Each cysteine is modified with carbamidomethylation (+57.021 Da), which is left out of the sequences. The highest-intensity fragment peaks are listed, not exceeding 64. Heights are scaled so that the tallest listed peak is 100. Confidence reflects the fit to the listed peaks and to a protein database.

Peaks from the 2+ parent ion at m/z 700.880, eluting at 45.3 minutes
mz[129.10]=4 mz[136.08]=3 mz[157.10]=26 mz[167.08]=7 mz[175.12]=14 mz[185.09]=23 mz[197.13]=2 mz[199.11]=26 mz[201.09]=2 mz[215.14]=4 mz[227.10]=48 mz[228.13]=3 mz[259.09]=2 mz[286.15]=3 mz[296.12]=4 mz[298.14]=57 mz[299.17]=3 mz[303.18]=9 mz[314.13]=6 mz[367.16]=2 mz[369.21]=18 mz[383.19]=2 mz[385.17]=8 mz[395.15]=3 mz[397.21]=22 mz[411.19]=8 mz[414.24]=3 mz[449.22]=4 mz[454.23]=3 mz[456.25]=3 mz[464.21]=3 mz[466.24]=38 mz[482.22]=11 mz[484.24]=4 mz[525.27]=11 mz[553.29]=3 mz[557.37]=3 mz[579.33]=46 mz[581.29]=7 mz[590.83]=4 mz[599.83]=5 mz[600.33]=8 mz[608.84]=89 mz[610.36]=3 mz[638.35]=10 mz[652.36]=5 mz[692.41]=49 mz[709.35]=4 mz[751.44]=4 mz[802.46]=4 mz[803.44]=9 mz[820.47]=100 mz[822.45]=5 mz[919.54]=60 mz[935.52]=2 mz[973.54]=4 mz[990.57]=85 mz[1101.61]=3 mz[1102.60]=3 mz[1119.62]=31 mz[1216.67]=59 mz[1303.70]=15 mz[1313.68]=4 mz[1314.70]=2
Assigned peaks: 820.47 = y6+, 608.84 = y10++, 990.57 = y8+, 919.54 = y7+, 1216.67 = y10+, 298.14 = internal PEA, 692.41 = y5+, 227.10 = internal PE, 579.33 = y4+, 466.24 = y3+, 1119.62 = y9+, 199.11 = internal PE-CO, 157.10 = a2+, 185.09 = b2+, 397.21 = internal PEAV, 1303.70 = y11+, 175.12 = y1+, 525.27 = internal PEAVQ, 482.22 = b5+, 638.35 = internal PEAVQI, 803.44 = y6-NH3+, 303.18 = y2+, 411.19 = b4+, 385.17 = internal SPEA, 600.33 = y10-NH3++, 581.29 = b6+, 167.08 = b2-H2O+, 314.13 = internal SPE, 599.83 = y10-H2O++, 652.36 = y11++, 296.12 = internal SPE-H2O, 449.22 = y3-NH3+, 973.54 = y8-NH3+, 709.35 = b7+, 464.21 = b5-H2O+, 1102.60 = y9-NH3+, 228.13 = internal VQ, 553.29 = a6+, 286.15 = y2-NH3+, 299.17 = internal AVQ, 454.23 = a5+, 136.08 = immonium Y, 1101.61 = y9-H2O+, 383.19 = a4+, 201.09 = internal EA, 935.52 = b9+
Match: PSPEAVQILYQR (confidence 99%)
PTMs: none
Chemical formula: C63H101N17O19
Calculated monoisotopic mass: 1399.7460 Da
Intensity explained: 93%
Cleavages seen: 11 of 11
Taxon: Homo sapiens
Neutral mass: 1399.745 Da
Order taken from the database: none

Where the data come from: Taxonomy: Homo sapiens. The peptide ions were fragmented by HCD.